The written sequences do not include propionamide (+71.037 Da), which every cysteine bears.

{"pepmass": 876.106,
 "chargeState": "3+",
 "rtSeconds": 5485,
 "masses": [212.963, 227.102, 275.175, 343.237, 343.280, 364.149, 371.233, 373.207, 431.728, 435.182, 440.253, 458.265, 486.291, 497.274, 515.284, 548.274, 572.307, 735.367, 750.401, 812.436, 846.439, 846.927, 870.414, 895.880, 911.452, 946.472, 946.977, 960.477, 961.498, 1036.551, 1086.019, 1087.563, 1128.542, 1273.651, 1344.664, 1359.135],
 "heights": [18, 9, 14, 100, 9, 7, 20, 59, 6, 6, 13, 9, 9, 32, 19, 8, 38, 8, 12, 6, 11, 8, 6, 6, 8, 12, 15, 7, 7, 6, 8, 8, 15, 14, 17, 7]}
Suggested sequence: RTISGGYAEYALAADHTVYTLPEK
Chance of being right: 0.99
Modifications: none
Share of listed intensity explained: 55%
Bonds covered: 12 of 23
Protein match: Zeta-crystallin (CRYZ, O97764)
Residues: 97-120
Protein's organism: Bos taurus
Precursor neutral mass: 2625.296 Da
Order not shown by the fragments: R1-I3, A8-E9, Y10-L12, A14-D15, H16-V18, Y19-T20, P22-K24
Peak annotations: {"y3": 373.207, "b6": 572.307, "b5-H2O": 497.274, "b5": 515.284, "y12": 1344.664, "y17++ M+1": 946.977, "y21++": 1128.542, "y11": 1273.651, "b4-H2O": 440.253, "y17++": 946.472, "y6": 750.401, "y15++": 846.439, "int. PE": 227.102, "b4": 458.265, "y4": 486.291, "y9": 1087.563, "b7": 735.367, "int. YAE": 364.149}

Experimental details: Derived from Bos taurus. Sample conditions: strain: German Holstein; material: kidney cortex and medulla; medium: total mixed ration, 15% crude protein. The protease here was trypsin. Instrument used: Q Exactive HF.